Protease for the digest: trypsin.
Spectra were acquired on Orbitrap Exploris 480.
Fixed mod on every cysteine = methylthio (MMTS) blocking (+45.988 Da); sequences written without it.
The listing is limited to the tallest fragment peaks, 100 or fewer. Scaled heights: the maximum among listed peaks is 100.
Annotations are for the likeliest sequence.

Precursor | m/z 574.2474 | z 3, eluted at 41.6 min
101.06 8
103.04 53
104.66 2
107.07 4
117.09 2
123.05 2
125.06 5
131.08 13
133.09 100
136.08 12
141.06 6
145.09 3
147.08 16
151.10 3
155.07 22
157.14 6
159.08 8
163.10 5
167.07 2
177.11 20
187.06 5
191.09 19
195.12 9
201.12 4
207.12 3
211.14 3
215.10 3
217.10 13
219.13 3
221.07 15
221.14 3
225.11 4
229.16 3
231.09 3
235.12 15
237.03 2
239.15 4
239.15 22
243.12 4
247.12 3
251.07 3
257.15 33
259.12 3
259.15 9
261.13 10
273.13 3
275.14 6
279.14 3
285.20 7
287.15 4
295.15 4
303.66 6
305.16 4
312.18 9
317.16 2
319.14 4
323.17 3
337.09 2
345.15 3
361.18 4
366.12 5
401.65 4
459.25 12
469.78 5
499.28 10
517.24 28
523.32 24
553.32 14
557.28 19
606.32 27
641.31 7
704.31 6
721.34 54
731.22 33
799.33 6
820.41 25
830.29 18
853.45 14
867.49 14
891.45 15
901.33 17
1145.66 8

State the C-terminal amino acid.
The residue is arginine (R).

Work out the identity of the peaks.
ion	m/z
y2	312.18
y3	459.25
y4	606.32
y4²⁺	303.66
y5	721.34
y5²⁺	361.18
y6	820.41
y7	891.45
b7	731.22
b7²⁺	366.12
b8	830.29
b9	901.33
y2-NH3	295.15
y5-NH3	704.31

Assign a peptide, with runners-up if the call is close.
  CSGHNADVAVDFFHR, almost certain

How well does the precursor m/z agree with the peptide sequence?
By calculation the m/z is 574.2488, which means an error of -2.5 ppm.